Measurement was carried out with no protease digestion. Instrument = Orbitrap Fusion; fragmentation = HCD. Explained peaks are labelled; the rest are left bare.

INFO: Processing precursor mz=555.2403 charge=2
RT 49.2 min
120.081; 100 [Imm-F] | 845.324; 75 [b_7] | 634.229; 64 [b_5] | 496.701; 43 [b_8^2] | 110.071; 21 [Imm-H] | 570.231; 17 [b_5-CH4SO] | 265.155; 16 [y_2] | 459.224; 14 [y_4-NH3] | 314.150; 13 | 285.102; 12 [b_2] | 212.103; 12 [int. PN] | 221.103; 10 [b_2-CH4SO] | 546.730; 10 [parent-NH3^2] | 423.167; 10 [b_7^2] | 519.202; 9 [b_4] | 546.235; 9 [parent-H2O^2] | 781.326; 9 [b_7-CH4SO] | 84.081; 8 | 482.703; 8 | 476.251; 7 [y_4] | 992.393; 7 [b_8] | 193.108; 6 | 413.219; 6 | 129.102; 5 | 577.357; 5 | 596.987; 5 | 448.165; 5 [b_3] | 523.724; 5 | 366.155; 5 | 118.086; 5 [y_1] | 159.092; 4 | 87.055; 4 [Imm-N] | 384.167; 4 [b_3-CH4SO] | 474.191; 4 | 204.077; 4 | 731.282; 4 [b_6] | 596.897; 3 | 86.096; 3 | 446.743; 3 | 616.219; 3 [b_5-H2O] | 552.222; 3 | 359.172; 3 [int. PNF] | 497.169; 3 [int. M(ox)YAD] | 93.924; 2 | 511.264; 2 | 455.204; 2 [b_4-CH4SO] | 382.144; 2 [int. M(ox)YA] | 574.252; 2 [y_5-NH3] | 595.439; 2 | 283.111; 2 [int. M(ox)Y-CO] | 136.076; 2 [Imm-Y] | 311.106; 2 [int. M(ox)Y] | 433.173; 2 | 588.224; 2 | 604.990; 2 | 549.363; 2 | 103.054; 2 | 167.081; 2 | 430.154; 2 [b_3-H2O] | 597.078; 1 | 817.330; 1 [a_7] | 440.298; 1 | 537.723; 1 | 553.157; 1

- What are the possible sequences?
  HM(ox)YADPNFV (0.99)

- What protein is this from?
  Son of sevenless homolog 1 (SOS1, Q07889), residues 616 to 624; number of other genes with the same peptide: 1.

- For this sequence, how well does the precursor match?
  The calculated value is m/z 555.2397, and the resulting error is +1.1 ppm.

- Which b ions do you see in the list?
  b2, b3, b4, b5, b6, b7 and b8.

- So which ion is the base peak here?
  The ion at m/z 120.081 is Imm-F, corresponding to the immonium ion of phenylalanine.